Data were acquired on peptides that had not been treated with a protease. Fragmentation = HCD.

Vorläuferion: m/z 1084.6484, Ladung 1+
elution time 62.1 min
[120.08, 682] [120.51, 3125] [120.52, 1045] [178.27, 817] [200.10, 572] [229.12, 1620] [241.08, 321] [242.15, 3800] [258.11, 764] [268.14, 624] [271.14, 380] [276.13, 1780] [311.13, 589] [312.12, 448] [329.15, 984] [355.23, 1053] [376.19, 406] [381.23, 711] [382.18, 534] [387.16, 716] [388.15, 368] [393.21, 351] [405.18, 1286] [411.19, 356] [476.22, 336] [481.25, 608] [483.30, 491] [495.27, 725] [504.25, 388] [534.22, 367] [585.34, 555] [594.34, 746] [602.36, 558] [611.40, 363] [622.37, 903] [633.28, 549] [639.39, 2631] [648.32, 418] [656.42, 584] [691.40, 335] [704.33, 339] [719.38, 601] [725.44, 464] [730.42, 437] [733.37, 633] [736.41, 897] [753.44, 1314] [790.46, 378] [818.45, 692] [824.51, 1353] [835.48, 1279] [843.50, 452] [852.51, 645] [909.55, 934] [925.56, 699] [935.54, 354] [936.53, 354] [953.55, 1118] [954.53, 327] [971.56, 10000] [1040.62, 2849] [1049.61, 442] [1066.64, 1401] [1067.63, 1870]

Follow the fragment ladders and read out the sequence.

Neutral precursor mass: 1083.641 Da, from m/z 1084.6484 at charge 1+.

y ions, from the C-terminus, starting at water plus a proton (19.018):
y? 602.36: +583.34 = an unassigned stretch
y? 730.42: +128.06 = Q
y? 843.50: +113.08 = L/I
y? 971.56: +128.06 = Q
Going from the last y ion to the whole peptide (MH+): 113.09 = L/I

For the b series, read from the N-terminus and start from a proton (1.007):
b2 242.15: +241.14 = a gap, perhaps L/I + Q
b3 355.23: +113.08 = L/I
b5 639.39: +284.16 = a gap, perhaps Q + R
b6 753.44: +114.05 = N
b7 852.51: +99.07 = V
b8 953.55: +101.04 = T
Mass difference, last b ion to MH+ minus H2O: 113.09 = L/I

From b 639.39, y 602.36 and the neutral mass: 156.09 = R

The matched peptide reads LQIQRNVTL and has a calculated mass of 1083.640 Da. Telling L from I takes more than these masses.

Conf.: 0.99
Marked peaks:
242.15	b2
355.23	b3
585.34	y5-NH3
602.36	y5
611.40	a5
622.37	b5-NH3
639.39	b5
730.42	y6
736.41	b6-NH3
753.44	b6
824.51	a7
835.48	b7-NH3
843.50	y7
852.51	b7
925.56	a8
935.54	b8-H2O
936.53	b8-NH3
953.55	b8
954.53	y8-NH3
971.56	y8
1066.64	precursor-H2O
1067.63	precursor-NH3